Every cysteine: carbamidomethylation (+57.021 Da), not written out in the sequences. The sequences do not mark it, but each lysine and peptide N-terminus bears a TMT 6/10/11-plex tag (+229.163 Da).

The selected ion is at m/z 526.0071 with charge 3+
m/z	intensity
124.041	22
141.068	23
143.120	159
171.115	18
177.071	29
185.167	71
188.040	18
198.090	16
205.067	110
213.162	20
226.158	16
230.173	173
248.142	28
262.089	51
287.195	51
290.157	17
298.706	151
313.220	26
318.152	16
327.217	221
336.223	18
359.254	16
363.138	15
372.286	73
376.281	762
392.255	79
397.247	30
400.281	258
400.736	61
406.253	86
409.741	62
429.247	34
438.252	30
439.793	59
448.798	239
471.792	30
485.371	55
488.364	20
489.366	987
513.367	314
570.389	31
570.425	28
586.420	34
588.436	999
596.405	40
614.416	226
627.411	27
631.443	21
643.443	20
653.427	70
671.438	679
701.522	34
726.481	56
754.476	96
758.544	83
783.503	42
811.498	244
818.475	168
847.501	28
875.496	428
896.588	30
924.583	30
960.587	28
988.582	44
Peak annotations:
376.281 → y1 +K
489.366 → y2 +L
588.436 → y3 +V
701.522 → y4 +I
758.544 → y5 +G
287.195 → b1 +G
400.281 → b2 +L
513.367 → b3 +L
614.416 → b4 +T
671.438 → b5 +G
818.475 → b6 +M(ox)
875.496 → b7 +G
988.582 → b8 +I
359.254 → y1-NH3
570.425 → y3-H2O
596.405 → b4-H2O
653.427 → b5-H2O
754.476 → b6-CH4SO
811.498 → b7-CH4SO
924.583 → b8-CH4SO
372.286 → a2
485.371 → a3
586.420 → a4
643.443 → a5
847.501 → a7
960.587 → a8
143.120 → GI-CO internal
171.115 → GI internal
177.071 → GM(ox)-CO internal
185.167 → IV-CO internal
205.067 → GM(ox) internal
213.162 → IV internal
262.089 → GM(ox)G internal
318.152 → M(ox)GI internal
363.138 → TGM(ox)G internal
230.173 → intact tag
Proposed peptides: {"GLLTGM(ox)GIVLK": "very high, 99%"}
Modifications: oxidation on M6
Calculated monoisotopic mass: 1574.9835 Da
Mass error: +10.1 ppm
Explained intensity: 81%
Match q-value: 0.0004
Source protein: 4Fe-4S ferredoxin iron-sulfur binding domain protein (Dhaf_3746, B8FRK2)
Protein positions: 5-15
Observed mass: 1574.999 Da
Residues the ladder does not order: none

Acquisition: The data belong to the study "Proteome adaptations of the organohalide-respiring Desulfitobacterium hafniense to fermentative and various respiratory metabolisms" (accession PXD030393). Sample organism: Desulfitobacterium hafniense DCB-2. enzyme=trypsin. Mass spectrometer Orbitrap Fusion Lumos, fragmentation HCD.